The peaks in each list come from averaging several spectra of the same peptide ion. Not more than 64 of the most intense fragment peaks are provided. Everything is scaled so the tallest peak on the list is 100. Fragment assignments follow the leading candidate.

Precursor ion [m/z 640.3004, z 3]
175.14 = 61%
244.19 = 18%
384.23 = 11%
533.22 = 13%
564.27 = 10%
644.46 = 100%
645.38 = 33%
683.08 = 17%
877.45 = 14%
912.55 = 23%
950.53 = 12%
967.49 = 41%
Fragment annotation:
- 175.14: y1
- 644.46: y7
- 645.38: y7 13C
- 877.45: b10-H3PO4
Candidates:
1) TLSS[Phospho]SSSSSAAASAGGGGLKR | 10%
2) TLS[Phospho]SSSSSSAAASAGGGGLKR | 10%
3) TLSSSSSSSAAAS[Phospho]AGGGGLKR | 5%
4) TLSSS[Phospho]SSSSAAASAGGGGLKR | 5%
Positional isomers that this scan does not fully resolve.

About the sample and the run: The sample was sourced from Zea mays. Fragmentation technique: HCD. MS2 resolution: low (0.5 m/z tolerance).